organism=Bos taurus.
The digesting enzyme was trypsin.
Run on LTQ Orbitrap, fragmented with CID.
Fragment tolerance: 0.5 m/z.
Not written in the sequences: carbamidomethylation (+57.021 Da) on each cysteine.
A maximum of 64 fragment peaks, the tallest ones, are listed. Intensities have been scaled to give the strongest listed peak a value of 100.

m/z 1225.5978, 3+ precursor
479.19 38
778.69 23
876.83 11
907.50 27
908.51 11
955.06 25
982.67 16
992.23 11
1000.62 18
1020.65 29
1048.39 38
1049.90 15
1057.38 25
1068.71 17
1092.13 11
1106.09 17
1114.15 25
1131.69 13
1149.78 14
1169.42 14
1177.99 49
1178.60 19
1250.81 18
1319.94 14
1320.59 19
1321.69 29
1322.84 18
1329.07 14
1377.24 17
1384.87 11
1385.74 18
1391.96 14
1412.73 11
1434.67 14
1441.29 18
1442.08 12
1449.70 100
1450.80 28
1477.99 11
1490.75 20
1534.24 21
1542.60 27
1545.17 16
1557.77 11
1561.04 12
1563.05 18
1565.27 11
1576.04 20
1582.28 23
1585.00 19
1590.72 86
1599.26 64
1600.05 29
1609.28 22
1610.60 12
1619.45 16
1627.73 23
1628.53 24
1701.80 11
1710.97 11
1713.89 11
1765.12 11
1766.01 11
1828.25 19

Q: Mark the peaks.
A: 479.19 -> y4, 778.69 -> y6, 907.50 -> y7, 1020.65 -> y8, 1149.78 -> y9, 1250.81 -> y10, 1321.69 -> y11, 1449.70 -> y12, 1563.05 -> y13, 1561.04 -> y26(2+), 1609.28 -> y27(2+), 1057.38 -> b18(2+), 1177.99 -> b20(2+), 1384.87 -> b24(2+), 1542.60 -> b26(2+), 1599.26 -> b27(2+), 1627.73 -> b28(2+), 1765.12 -> b30(2+), 1131.69 -> y9-H2O, 1048.39 -> b18-H2O(2+) or b18-NH3(2+), 908.51 -> y7 isotope, 1322.84 -> y11 isotope, 1450.80 -> y12 isotope

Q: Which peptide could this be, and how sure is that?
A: ISEQPLEEREDEELENTALQATEIEWLGFQK
ID confidence: 0.99